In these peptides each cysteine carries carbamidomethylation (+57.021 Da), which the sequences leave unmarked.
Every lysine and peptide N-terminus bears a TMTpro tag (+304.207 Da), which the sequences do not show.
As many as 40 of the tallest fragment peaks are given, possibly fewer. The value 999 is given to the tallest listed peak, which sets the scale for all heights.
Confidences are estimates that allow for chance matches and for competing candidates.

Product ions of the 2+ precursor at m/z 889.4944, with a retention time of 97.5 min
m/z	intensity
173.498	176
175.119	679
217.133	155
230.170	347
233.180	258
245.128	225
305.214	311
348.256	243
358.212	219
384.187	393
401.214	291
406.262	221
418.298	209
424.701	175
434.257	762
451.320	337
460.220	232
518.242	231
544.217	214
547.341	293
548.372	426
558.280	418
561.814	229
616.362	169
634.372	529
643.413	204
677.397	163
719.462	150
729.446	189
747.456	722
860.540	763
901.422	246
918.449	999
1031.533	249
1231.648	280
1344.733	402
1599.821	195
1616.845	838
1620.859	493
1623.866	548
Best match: ELSLIPFLCPER
Est. probability: 99%
Error: -1.5 ppm
Matched intensity: 61%
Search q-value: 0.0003
Precursor neutral mass: 1776.974 Da
Order not fixed by the main ion series: P6-C9, P10-E11
Fragment matches:
175.12 → y1
401.21 → y3
918.45 → y7
1031.53 → y8
1231.65 → y10
1344.73 → y11
434.26 → b1
547.34 → b2
634.37 → b3
747.46 → b4
860.54 → b5
384.19 → y3-NH3
544.22 → y4-NH3
901.42 → y7-NH3
616.36 → b3-H2O
729.45 → b4-H2O
406.26 → a1
719.46 → a4
217.13 → int(PF-CO)
245.13 → int(PF)
358.21 → int(IPF)
518.24 → int(PFLC)
305.21 → cleaved tag

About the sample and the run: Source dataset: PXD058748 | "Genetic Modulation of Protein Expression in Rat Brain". The sample derives from Rattus norvegicus. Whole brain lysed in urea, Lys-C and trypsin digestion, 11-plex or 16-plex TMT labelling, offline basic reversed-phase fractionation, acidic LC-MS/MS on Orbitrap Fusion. Sample conditions: material: whole brain. The proteins had been digested by trypsin. The mass spectrometer used was Orbitrap Fusion, with HCD as the fragmentation method.